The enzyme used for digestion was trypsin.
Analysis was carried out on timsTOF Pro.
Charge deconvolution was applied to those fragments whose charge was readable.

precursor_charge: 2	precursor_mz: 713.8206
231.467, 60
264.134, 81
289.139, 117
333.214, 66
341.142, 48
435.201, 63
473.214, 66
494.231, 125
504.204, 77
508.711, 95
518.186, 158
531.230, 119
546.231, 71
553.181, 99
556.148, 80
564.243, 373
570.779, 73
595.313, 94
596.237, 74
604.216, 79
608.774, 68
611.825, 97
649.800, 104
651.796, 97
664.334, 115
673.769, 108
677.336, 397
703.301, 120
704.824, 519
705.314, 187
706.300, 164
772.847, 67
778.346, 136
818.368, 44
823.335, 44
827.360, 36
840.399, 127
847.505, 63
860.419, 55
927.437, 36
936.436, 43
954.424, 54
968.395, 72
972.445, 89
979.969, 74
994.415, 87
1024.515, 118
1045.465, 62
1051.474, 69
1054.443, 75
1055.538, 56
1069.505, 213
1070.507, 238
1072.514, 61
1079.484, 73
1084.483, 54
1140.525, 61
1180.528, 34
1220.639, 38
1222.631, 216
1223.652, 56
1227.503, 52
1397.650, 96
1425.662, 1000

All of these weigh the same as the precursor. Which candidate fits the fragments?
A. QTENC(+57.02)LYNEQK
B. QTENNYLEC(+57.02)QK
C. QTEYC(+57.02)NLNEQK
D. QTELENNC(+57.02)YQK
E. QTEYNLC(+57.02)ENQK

Option: B; peptide: QTENNYLEC(+57.02)QK. Compare the matched b and y ions: 2 for A, 6 for B, 1 for C, 1 for D and 1 for E.

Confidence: good
Assigned peaks: 341.142 (b3-H2O) | 435.201 (y3) | 546.231 (y4-H2O) | 564.243 (y4) | 649.800 (y10²⁺) | 677.336 (y5) | 704.824 (precursor-H2O²⁺) | 705.314 (precursor-NH3²⁺) | 840.399 (y6) | 936.436 (y7-H2O) | 954.424 (y7)